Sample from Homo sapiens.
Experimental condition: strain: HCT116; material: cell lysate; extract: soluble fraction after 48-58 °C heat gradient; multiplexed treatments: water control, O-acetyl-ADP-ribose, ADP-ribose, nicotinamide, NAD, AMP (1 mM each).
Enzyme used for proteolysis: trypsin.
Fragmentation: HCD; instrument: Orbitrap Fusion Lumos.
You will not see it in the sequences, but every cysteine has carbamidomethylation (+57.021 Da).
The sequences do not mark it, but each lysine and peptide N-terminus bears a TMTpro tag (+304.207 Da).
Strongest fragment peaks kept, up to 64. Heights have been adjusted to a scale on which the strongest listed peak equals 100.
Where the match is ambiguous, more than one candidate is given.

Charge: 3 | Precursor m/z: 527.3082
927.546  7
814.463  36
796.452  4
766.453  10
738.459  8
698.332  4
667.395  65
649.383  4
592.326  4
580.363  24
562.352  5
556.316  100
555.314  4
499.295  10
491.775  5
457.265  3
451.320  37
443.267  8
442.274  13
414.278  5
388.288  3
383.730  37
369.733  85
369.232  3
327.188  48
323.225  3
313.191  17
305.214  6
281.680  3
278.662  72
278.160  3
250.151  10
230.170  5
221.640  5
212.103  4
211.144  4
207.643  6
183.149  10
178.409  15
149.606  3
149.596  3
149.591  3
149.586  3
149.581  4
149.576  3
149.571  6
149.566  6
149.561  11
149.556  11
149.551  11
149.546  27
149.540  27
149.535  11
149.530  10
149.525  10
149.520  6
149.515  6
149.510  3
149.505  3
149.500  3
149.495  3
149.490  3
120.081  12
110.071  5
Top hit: HGGPLFSEK [firm]
Modifications: only the fixed ones
Molecular formula: C60[13C]14H116N14[15N]4O19
Monoisotopic mass: 1578.9015 Da
Mass error: +0.8 ppm
Intensity explained: 62%
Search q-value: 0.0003
Protein's organism: Homo sapiens
Measured neutral mass: 1578.903 Da
What each peak is:
- 110.071: immonium H
- 120.081: immonium F
- 183.149: internal-PL-CO
- 211.144: internal-PL
- 212.103: internal-GGP
- 221.640: b1 2+
- 250.151: b2 2+
- 278.662: b3 2+
- 281.680: y2-H2O 2+
- 305.214: intact tag
- 327.188: b4 2+
- 383.730: b5 2+
- 414.278: a1
- 442.274: b1
- 451.320: y1
- 457.265: b6 2+
- 491.775: b7-H2O 2+
- 499.295: b2
- 556.316: b3
- 562.352: y2-H2O
- 580.363: y2
- 649.383: y3-H2O
- 667.395: y3
- 738.459: a5
- 766.453: b5
- 796.452: y4-H2O
- 814.463: y4
- 927.546: y5